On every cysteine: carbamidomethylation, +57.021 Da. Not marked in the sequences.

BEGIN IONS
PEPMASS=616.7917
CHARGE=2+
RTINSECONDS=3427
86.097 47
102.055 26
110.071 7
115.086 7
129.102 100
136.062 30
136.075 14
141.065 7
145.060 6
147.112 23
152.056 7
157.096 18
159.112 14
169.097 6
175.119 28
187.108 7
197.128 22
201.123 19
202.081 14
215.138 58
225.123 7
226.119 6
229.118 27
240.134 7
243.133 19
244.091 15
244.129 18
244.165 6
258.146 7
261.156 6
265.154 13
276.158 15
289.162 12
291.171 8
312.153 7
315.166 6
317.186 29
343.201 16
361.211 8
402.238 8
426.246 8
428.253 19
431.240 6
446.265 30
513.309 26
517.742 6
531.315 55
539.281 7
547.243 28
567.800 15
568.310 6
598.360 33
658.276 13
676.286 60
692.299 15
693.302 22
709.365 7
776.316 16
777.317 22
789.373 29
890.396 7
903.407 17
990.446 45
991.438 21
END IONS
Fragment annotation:
86.10  imm L/I
102.06  a(1)
175.12  y(1)
215.14  a(2)
225.12  b(2)-H2O
243.13  b(2)
289.16  y(2)
312.15  b(3)-H2O
315.17  int LSN
539.28  b(5)-H2O
547.24  y(4)
658.28  y(5)-H2O
676.29  y(5)
789.37  y(6)
903.41  y(7)
990.45  y(8)
Candidates:
#1 ELSNLEEENR (99%)
Chemical formula: C49H81N15O22
Explained intensity: 34%
Bond coverage: 7 of 9

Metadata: Species listed for the study: Macaca mulatta and Rattus norvegicus. Sample details: material: dorsolateral prefrontal cortex; time: 19.5 years of age; age group: aged, low tau phosphorylation; extract: heat-stable fraction, TiO2 phosphopeptide enrichment. Digest: trypsin. The data come from Q Exactive.